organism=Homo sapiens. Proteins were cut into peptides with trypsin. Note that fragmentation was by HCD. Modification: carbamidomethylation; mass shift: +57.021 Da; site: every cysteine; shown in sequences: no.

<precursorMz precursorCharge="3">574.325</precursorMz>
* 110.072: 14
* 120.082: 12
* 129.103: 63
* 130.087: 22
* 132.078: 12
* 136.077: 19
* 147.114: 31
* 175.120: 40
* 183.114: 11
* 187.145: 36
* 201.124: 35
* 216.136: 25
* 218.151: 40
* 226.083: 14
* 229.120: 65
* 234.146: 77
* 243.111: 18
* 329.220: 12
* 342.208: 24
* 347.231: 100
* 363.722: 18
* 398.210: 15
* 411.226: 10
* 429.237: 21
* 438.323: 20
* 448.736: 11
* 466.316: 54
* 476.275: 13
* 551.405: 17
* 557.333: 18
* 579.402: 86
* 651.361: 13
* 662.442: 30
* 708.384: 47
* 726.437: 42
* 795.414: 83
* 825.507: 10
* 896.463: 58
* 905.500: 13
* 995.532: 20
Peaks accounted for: y1 +R (175.120); y5 (651.361); y6 +G (708.384); y7 +S (795.414); y7++ (398.210); y8 +T (896.463); y8++ (448.736); y9 +V (995.532); b4 (466.316); b5 +L (579.402); b6 +M[+15.9949] (726.437); b6++ (363.722); b7 +V (825.507); b2-NH3++ (120.082); b6-CH4SO (662.442); a4 (438.323); a5 (551.405); int VT-H2O (183.114); int VT (201.124); immonium Y (136.077)
Proposed peptide: RVPILM[+15.9949]VTSGGYQKR
Match confidence: 99%
Competing matches: -
Formula: C75H129N23O21S
Matched intensity: 50%
Species: Homo sapiens
Precursor neutral mass: 1719.953 Da
Order not fixed by the main ion series: R1-I4, G11-K14